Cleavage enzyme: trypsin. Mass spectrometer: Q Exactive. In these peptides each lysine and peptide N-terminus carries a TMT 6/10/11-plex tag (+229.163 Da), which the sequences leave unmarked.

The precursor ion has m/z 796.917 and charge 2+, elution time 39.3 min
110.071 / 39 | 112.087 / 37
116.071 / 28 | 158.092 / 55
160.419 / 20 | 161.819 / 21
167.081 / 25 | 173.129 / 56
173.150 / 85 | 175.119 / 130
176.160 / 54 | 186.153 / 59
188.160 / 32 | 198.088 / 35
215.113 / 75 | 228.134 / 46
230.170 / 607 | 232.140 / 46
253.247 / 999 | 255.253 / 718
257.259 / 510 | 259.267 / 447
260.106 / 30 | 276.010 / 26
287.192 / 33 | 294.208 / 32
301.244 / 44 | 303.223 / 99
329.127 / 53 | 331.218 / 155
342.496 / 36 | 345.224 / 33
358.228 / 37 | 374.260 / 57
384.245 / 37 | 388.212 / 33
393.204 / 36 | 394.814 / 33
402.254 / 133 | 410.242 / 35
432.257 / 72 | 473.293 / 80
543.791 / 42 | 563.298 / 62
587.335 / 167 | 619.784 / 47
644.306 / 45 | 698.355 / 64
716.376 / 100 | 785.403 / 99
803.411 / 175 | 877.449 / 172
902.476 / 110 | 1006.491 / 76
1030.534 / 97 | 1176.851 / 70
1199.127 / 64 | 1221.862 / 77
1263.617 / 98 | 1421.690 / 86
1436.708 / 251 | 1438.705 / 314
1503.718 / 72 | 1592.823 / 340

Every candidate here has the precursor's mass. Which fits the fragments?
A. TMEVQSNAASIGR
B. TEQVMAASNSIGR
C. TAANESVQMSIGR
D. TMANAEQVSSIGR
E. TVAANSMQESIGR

C fits best.

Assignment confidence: 0.99
Explained peaks:
m/z 175.119: y(1)
m/z 232.140: y(2)
m/z 345.224: y(3)
m/z 432.257: y(4)
m/z 563.298: y(5)
m/z 877.449: y(8)
m/z 1006.491: y(9)
m/z 331.218: b(1)
m/z 402.254: b(2)
m/z 473.293: b(3)
m/z 587.335: b(4)
m/z 716.376: b(5)
m/z 803.411: b(6)
m/z 902.476: b(7)
m/z 1030.534: b(8)
m/z 158.092: y(1)-NH3
m/z 215.113: y(2)-NH3
m/z 384.245: b(2)-H2O
m/z 785.403: b(6)-H2O
m/z 303.223: a(1)
m/z 374.260: a(2)
m/z 1592.823: prec
m/z 112.087: R-NH3 immonium
m/z 230.170: intact tag